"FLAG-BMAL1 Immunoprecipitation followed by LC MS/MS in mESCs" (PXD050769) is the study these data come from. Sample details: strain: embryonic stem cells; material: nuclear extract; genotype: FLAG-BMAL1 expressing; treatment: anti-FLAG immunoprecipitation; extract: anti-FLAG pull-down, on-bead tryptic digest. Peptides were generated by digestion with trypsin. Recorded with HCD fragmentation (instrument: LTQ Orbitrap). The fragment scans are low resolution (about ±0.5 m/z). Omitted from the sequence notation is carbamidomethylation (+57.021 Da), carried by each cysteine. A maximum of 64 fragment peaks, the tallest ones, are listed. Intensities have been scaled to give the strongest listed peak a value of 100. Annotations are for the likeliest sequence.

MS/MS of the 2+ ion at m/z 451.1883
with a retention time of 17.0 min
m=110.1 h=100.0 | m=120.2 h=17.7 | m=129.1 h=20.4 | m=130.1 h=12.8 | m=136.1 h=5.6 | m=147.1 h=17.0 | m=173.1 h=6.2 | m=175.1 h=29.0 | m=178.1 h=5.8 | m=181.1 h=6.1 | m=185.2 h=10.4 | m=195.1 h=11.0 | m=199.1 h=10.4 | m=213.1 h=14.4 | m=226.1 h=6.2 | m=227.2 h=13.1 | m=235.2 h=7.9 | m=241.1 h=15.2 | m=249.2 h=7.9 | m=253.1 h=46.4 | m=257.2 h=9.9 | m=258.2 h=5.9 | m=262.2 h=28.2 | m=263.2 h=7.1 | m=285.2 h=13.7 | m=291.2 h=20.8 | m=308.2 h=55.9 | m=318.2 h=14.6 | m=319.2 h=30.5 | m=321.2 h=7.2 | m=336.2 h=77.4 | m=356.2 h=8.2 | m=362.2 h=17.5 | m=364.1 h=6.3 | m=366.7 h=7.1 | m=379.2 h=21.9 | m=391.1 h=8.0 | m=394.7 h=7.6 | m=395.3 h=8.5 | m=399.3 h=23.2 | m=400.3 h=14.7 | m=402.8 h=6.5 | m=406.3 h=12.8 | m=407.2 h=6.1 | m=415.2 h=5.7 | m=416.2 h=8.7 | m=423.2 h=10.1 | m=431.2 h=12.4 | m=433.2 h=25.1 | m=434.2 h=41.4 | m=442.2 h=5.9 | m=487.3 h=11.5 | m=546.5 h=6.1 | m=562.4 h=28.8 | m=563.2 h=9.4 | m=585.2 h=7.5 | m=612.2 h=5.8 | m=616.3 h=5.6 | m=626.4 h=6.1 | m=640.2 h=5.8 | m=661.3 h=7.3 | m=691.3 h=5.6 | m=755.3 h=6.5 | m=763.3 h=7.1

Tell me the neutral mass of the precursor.
Using (m/z − 1.00728) × 2, the mass is 900.362 Da.

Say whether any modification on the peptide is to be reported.
Yes. On the peptide: cyclisation to pyroglutamate on the N-terminus.

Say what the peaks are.
110.1 is imm(H) | 120.2 is imm(F) | 129.1 is y_1-H2O | 147.1 is y_1 | 213.1 is a_2 | 241.1 is b_2 | 262.2 is y_2 | 356.2 is b_3 | 399.3 is y_3 | 442.2 is prec-H2O++ | 612.2 is a_5 | 640.2 is b_5 | 661.3 is y_5 | 755.3 is b_6

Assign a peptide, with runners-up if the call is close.
[-17.0265]-QEDFHDK [99%]

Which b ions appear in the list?
b2, b3, b5 and b6.

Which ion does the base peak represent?
It is imm(H) at m/z 110.1: the immonium ion of histidine.

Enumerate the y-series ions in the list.
y1, y2, y3 and y5.

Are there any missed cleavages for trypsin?
No site was missed.